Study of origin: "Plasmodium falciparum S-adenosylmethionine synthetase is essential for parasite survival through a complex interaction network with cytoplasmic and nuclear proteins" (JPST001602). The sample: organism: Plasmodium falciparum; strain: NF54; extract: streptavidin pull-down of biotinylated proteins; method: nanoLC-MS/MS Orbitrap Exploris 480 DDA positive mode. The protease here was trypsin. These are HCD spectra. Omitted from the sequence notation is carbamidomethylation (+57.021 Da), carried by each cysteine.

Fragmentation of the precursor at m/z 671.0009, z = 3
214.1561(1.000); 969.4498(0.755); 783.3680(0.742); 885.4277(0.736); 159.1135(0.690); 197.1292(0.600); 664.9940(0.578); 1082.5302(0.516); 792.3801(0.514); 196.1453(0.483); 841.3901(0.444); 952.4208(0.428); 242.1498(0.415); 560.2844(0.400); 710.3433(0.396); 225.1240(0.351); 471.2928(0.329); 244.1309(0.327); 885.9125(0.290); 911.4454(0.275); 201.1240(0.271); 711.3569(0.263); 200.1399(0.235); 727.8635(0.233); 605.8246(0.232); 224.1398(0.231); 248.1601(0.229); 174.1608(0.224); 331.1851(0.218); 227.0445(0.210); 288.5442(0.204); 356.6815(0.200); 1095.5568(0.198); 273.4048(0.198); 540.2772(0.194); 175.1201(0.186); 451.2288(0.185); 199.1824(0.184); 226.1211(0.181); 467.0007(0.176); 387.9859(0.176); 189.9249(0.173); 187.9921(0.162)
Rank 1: QLSVEEDKIQMNSNFTK
P(correct): 0.99
Competing matches: none found
Formula: C85H139N23O31S
Calculated mass: 2009.9728 Da
Backbone bonds with an ion: 9 of 16
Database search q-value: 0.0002
Fragment matches: a2 (214.1561) | y8 (969.4498) | y13-H2O 2+ (783.3680) | y15 2+ (885.4277) | prec-H2O 3+ (664.9940) | y9 (1082.5302) | y13 2+ (792.3801) | y7 (841.3901) | y8-NH3 (952.4208) | b2 (242.1498) | y6 (710.3433) | b2-NH3 (225.1240) | internal DK (244.1309) | b8-H2O (911.4454) | internal LS (201.1240) | y12 2+ (727.8635) | y10 2+ (605.8246) | b2-H2O (224.1398) | y2 (248.1601)